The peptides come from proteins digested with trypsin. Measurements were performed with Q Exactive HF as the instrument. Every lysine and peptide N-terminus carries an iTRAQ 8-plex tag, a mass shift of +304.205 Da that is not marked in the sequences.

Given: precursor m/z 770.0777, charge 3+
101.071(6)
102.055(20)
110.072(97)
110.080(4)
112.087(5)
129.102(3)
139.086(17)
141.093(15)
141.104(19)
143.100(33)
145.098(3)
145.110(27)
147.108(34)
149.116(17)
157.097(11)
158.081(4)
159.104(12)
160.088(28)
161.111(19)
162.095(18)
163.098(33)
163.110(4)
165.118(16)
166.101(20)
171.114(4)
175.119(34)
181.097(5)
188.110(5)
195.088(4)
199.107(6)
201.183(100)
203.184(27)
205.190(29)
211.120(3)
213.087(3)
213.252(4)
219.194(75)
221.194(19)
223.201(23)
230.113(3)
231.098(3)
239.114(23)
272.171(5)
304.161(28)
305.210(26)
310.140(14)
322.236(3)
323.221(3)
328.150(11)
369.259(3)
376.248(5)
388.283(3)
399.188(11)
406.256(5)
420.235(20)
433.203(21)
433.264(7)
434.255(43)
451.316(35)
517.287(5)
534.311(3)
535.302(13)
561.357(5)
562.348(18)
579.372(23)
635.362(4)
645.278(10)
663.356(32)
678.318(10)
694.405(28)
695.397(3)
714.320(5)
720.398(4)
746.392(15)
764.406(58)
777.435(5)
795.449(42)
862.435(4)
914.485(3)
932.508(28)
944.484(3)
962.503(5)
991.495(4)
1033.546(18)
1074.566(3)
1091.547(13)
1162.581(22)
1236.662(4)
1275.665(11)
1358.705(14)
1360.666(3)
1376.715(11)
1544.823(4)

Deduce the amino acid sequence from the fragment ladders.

For precursor m/z 770.0777 and charge 3+: neutral mass 2307.211 Da.

y series, C-terminal residue first, counted from water plus a proton (19.018):
y1 451.316: +432.298 = K(+304.21)
y2 579.372: +128.056 = Q
y3 694.405: +115.033 = D
y4 795.449: +101.044 = T
y5 932.508: +137.059 = H
y6 1033.546: +101.038 = T
y? 1544.823: +511.277 = a gap, not read here
Gap between the last y ion and the whole peptide (MH+): 763.40 = a gap, not read here

The b-ion series, read from the N-terminus, with a start of 1.007 (one proton):
b1 434.255: +433.248 = E with the terminal +304.21
b2 535.302: +101.047 = T
b3 663.356: +128.054 = Q
b4 764.406: +101.050 = T
b6 962.503: +198.097 = a gap that may be P + T (this step gives no order)
b7 1091.547: +129.044 = E
b8 1162.581: +71.034 = A
b9 1275.665: +113.084 = L/I
b10 1376.715: +101.050 = T

Combined: ETQT(198.097 Da)EALTHTDQK. These steps give only the mass of each gap. Leu and Ile weigh the same, so both are written L.

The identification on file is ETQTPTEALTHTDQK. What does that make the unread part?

198.097 Da is PT, whose residues add up to 198.100.
Its calculated mass is 2307.217 Da, and the precursor gives 2307.211.

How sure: very high
Annotation: 110.072 imm H, 764.406 b4, 434.255 b1, 795.449 y4, 451.316 y1, 663.356 b3, 694.405 y3, 932.508 y5, 305.210 tag ion, 579.372 y2, 1162.581 b8, 102.055 imm E, 562.348 y2-NH3, 1033.546 y6, 746.392 b4-H2O, 1358.705 b10-H2O, 310.140 internal PTE-H2O, 535.302 b2, 1091.547 b7, 1275.665 b9, 399.188 internal PTEA, 328.150 internal PTE, 1376.715 b10, 101.071 imm Q, 777.435 y4-H2O, 962.503 b6, 406.256 a1, 517.287 y6 2+, 1544.823 y11, 635.362 a3, 914.485 y5-H2O, 944.484 b6-H2O